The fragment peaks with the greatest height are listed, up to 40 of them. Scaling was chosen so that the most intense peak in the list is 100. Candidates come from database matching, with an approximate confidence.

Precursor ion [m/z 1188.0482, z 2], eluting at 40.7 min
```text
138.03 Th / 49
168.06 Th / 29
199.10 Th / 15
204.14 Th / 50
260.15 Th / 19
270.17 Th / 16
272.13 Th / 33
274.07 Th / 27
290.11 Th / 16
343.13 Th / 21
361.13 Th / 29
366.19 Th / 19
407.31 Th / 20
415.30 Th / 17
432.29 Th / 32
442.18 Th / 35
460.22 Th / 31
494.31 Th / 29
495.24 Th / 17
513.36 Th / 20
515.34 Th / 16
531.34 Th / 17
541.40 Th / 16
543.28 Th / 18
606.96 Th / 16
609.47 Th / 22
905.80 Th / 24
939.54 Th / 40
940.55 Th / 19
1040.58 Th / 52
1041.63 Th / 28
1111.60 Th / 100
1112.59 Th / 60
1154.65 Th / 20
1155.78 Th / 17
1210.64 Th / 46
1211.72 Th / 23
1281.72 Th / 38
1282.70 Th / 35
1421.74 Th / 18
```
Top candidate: VSCLGVTDDGM(+15.99)AVATGSWDSFLK (very high)
Mods: oxidation on M11
Chemical formula: C102H159N25O36S2
Monoisotopic mass: 2374.0821 Da
Precursor error: -0.1 ppm
Cleavages seen: 11 of 22
Measured neutral mass: 2374.082 Da
Residues whose order the peaks leave open: V1-C3, L4-G5, V6-M11, G16-W18, L22-K23
Ions assigned:
- 1111.60: y10
- 1112.59: y10 isotope
- 1040.58: y9
- 1210.64: y11
- 939.54: y8
- 1281.72: y12
- 1282.70: y12 isotope
- 442.18: b5-18
- 272.13: b3-18
- 432.29: a5
- 460.22: b5
- 494.31: y4
- 1041.63: y9 isotope
- 1211.72: y11 isotope
- 609.47: y5
- 407.31: y3
- 940.55: y8 isotope
- 260.15: y2
- 531.34: a6
- 290.11: b3
- 541.40: b6-18

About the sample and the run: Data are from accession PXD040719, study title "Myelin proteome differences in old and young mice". Species: Mus musculus. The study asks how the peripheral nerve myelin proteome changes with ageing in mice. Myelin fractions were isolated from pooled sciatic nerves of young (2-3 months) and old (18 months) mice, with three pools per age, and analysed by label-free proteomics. Sample details: strain: C57BL/6J; material: sciatic nerve myelin fraction (pooled nerves); extract: myelin isolated by sucrose gradient ultracentrifugation. The peptides come from proteins digested with trypsin. Run on Orbitrap Fusion Lumos, fragmented with HCD. The fragment scans are low resolution (about ±0.5 m/z).